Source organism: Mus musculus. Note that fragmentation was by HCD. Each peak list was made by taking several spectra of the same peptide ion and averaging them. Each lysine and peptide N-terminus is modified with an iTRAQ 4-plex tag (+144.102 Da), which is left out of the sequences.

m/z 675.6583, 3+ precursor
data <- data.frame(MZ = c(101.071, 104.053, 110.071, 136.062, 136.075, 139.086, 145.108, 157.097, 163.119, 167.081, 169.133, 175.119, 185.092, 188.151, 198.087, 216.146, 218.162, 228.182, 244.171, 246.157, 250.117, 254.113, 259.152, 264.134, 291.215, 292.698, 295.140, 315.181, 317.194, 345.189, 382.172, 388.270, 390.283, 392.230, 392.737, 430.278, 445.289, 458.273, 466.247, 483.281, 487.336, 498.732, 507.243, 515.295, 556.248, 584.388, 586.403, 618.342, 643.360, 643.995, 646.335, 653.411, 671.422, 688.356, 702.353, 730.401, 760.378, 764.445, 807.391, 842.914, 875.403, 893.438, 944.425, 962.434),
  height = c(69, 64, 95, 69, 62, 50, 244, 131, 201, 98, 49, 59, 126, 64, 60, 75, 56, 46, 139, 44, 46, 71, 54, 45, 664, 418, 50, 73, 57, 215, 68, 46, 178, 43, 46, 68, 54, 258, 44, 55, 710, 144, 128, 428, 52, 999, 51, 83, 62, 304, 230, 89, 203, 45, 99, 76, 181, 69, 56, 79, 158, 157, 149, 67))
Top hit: AELGMNDSPS(ph)QSPPVK [likely, 65%] or AELGMNDS(ph)PSQSPPVK [unlikely, 20%] or AELGMNDSPSQS(ph)PPVK [unlikely, 15%]
Organism: Mus musculus
Marked peaks (top candidate): 584.388 [y4+], 487.336 [y3+], 291.215 [y1+], 515.295 [b4+], 292.698 [y4++], 458.273 [b3+], 145.108 [whole tag], 646.335 [b5+], 345.189 [b2+], 671.422 [y5+], 760.378 [b6+], 390.283 [y2+], 875.403 [b7+], 944.425 [b8-H2O+], 244.171 [y3++], 157.097 [internal-SP-CO], 185.092 [internal-SP], 167.081 [internal-SP-H2O], 653.411 [y5-H2O+], 618.342 [a5+], 216.146 [b1+], 101.071 [immonium Q], 430.278 [a3+], 962.434 [b8+], 188.151 [a1+], 104.053 [immonium M], 317.194 [a2+], 483.281 [y8-H3PO4++]